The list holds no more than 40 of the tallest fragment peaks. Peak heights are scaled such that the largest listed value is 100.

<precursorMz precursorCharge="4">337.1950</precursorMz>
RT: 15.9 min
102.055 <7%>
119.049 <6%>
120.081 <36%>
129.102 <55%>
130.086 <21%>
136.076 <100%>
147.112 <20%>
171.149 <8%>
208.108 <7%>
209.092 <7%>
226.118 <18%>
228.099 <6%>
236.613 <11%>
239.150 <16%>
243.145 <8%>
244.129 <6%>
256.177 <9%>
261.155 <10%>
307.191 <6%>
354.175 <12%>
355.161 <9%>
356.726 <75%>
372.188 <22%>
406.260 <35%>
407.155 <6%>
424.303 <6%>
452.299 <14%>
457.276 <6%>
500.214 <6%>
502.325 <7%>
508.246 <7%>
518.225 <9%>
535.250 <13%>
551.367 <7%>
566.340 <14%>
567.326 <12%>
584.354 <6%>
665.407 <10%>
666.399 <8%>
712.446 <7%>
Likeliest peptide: KNEYVVRPVNK, confident
Modifications: none; Formula: C60H100N18O17; Calculated monoisotopic mass: 1344.7514 Da; Error: -0.4 ppm; Bonds covered: 8 of 10; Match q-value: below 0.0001; Observed mass: 1344.751 Da
Fragment ions:
mz,ion
102.055,imm E
129.102,y1-18
130.086,y1-17
136.076,imm Y
147.112,y1
226.118,b2-17
243.145,b2
244.129,y2-17
256.177,int. VR
261.155,y2
307.191,y5^2
354.175,b3-18
355.161,b3-17
356.726,y6^2
372.188,b3
406.260,y7^2
407.155,int. NEY
452.299,int. VVRP
457.276,y4
518.225,b4-17
535.250,b4
712.446,y6

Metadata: Species: Maribacter sp. MAR_2009_72. Conditions of this sample: strain: MAR_2009_72 (DSM 29384); material: cells; medium: HaHa_100V with 0.3 g/L casamino acids; treatment: galactose; dose: 2 g/L; time: harvest at OD600 0.25. The protein sample was treated with trypsin for digestion. Instrument: Q Exactive HF; fragmentation: HCD.